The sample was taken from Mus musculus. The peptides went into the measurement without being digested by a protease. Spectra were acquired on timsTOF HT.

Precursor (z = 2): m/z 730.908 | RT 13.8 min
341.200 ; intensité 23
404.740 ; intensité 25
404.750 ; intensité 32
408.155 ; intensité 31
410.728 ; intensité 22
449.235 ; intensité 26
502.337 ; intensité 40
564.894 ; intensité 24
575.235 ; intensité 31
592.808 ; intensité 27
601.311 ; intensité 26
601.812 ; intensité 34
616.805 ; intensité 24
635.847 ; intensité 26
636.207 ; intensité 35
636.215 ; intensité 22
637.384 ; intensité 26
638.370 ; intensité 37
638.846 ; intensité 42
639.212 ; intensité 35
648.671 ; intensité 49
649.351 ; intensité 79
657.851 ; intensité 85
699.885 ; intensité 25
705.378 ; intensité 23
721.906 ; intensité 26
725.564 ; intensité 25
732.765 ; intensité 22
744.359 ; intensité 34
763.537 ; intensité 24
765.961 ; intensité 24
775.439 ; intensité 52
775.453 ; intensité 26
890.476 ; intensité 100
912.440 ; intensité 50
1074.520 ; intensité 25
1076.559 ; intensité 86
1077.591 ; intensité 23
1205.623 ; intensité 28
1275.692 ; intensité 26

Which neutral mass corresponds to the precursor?
1459.801 Da [(m/z − 1.00728) × 2].

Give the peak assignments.
- y4, 502.337
- b10-NH3++, 592.808
- b10++, 601.311
- b10++ M+1, 601.812
- b11++, 657.851
- precursor-H2O++, 721.906
- y6, 775.439
- y7, 890.476
- y8, 1076.559
- y10, 1275.692

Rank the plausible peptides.
GKAKWDSWNKLK, 99%